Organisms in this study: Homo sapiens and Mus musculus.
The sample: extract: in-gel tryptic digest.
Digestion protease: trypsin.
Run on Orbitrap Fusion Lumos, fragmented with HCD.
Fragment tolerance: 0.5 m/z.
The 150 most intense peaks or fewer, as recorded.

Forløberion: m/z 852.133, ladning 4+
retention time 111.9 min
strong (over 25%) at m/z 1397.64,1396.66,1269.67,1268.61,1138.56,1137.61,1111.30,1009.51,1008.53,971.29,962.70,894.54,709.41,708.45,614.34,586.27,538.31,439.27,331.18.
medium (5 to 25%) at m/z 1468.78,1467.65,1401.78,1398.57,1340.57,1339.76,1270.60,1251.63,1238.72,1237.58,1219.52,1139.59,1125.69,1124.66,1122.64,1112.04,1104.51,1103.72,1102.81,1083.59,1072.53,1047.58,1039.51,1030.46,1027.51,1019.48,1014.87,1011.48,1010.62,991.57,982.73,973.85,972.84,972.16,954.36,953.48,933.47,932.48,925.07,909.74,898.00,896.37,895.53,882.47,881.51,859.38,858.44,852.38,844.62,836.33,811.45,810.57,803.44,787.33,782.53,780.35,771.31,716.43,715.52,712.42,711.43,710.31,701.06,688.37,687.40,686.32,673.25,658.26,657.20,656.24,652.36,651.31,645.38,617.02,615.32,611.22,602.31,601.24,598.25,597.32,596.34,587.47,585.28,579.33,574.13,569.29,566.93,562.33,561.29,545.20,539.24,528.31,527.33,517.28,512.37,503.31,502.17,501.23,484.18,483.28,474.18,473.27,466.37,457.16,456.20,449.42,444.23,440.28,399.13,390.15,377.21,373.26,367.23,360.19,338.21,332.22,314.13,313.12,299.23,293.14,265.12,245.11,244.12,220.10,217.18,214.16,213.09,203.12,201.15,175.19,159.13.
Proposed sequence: YEPFSFADDIGSNNC[Nethylmaleimide]GYYDLQAVLTHQGR 90%
Formula: C151H213N39O50S; Calculated mass: 3404.5044 Da; Measured neutral mass: 3404.503 Da; Residues whose order the peaks leave open: Y1-E2, F4-F6, A7-D9, G11-N14, C15-Y18, L20-Q21, T25-H26, Q27-G28
Matched peaks: [(1111.30, "y19^2+"), (265.12, "a2"), (598.25, "y5"), (711.43, "y6"), (360.19, "y3"), (175.19, "y1"), (810.57, "y7"), (881.51, "y8"), (925.07, "y15^2+"), (1072.53, "b9"), (1237.58, "y11"), (771.31, "b6"), (1122.64, "y10"), (293.14, "b2"), (712.42, "y6 isotope"), (882.47, "y8 isotope"), (1238.72, "y11 isotope"), (390.15, "b3")]